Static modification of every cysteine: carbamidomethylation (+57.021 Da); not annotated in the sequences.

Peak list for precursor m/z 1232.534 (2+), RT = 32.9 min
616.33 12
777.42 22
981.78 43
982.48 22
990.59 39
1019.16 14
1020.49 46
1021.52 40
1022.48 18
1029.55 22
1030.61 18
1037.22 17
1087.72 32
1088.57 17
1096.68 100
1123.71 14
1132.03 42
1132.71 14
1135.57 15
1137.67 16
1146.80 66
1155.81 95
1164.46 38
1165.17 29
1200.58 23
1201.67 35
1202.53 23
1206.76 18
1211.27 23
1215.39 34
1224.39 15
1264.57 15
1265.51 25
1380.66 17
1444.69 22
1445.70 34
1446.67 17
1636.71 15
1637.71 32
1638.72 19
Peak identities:
616.33	y5
1020.49	y8
1135.57	y9
1200.58	b11
1224.39	precursor-NH3²⁺
1264.57	y10
1444.69	b13
1636.71	y13
Sequences that fit:
1. TTAPDQVDKEDEDFQESNKMH (confidence 0.90)
Mods: none | Calculated mass: 2463.0496 Da | Cleavages seen: 5 of 20 | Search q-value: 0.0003 | Protein: Ceruloplasmin (CP, P00450) | Organism: Homo sapiens | Neutral mass: 2463.053 Da

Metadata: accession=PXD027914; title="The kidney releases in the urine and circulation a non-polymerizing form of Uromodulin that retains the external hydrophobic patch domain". Organism of origin: Homo sapiens. Sample details: method: Orbitrap Fusion Lumos, chymotrypsin digest, CID. The sample was digested using chymotrypsin. Fragmentation: CID. Fragment m/z values are accurate only to about 0.5.